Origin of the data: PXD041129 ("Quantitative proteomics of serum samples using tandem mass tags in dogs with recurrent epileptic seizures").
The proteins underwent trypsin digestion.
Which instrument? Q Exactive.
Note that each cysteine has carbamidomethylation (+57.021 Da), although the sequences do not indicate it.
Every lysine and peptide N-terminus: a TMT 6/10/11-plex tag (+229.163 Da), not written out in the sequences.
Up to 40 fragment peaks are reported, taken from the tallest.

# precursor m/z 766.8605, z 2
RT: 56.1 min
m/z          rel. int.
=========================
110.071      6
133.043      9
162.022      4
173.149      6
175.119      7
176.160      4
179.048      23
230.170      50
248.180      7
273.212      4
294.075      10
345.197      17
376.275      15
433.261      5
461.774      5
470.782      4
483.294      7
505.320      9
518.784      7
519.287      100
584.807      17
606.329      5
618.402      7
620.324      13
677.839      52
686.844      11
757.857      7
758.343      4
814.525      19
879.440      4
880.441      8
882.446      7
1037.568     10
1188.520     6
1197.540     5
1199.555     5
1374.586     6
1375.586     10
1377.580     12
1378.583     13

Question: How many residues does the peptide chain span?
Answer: It has 9 residues.

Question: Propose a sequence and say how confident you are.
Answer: DKYGDMADC [confident, 99%]

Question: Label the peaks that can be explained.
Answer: [(179.048, "y1"), (294.075, "y2"), (1188.520, "y8"), (345.197, "b1"), (461.774, "b4^2"), (1037.568, "b5"), (519.287, "b5^2"), (584.807, "b6^2"), (620.324, "b7^2"), (677.839, "b8^2"), (757.857, "parent-H2O^2"), (758.343, "parent-NH3^2"), (133.043, "imm. C(cam)"), (230.170, "intact tag")]

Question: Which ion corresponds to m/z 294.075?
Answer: That's y2 at m/z 294.075, in other words the last 2 residues (DC), charge 1+.

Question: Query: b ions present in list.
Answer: b1, b4, b5, b6, b7 and b8.

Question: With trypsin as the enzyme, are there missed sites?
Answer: The missed-cleavage count is 1, with no cut after K2.